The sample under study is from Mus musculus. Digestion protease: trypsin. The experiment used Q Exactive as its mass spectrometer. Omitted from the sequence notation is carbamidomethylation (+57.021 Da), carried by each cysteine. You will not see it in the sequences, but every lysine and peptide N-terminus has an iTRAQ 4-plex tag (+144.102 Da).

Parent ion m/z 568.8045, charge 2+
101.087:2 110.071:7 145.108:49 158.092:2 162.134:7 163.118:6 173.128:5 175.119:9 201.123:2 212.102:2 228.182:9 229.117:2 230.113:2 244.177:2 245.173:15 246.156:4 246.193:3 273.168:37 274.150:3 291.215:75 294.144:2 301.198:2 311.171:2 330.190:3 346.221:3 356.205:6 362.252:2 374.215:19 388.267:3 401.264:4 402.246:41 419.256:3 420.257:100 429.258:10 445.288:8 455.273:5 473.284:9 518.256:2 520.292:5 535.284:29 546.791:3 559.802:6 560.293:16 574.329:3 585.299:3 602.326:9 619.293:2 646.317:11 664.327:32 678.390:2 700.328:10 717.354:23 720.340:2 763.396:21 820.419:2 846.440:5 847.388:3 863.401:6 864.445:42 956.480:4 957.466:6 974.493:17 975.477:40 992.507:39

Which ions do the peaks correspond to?
  291.215 y1 +K
  420.257 y2 +E
  535.284 y3 +D
  664.327 y4 +E
  763.396 y5 +V
  864.445 y6 +T
  273.168 b1 +Q
  374.215 b2 +T
  473.284 b3 +V
  602.326 b4 +E
  717.354 b5 +D
  402.246 y2-H2O
  518.256 y3-NH3
  646.317 y4-H2O
  846.440 y6-H2O
  356.205 b2-H2O
  455.273 b3-H2O
  585.299 b4-NH3
  700.328 b5-NH3
  245.173 a1
  346.221 a2
  445.288 a3
  574.329 a4
  559.802 prec-H2O(2+)
  560.293 prec-NH3(2+)
  173.128 int. TV-CO
  201.123 int. TV
  229.117 int. VE
  145.108 cleaved tag

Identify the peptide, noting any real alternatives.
{"QTVEDEK": "99%"}

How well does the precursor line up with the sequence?
The theoretical value, m/z 568.8055, yields a relative error of -1.8 ppm.

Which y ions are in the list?
y1, y2, y3, y4, y5 and y6.

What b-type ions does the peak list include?
b1, b2, b3, b4 and b5.

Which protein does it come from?
Heat shock-related 70 kDa protein 2 (Hspa2, P17156), residues 554 to 560 (not unique: other genes encoding it, 1).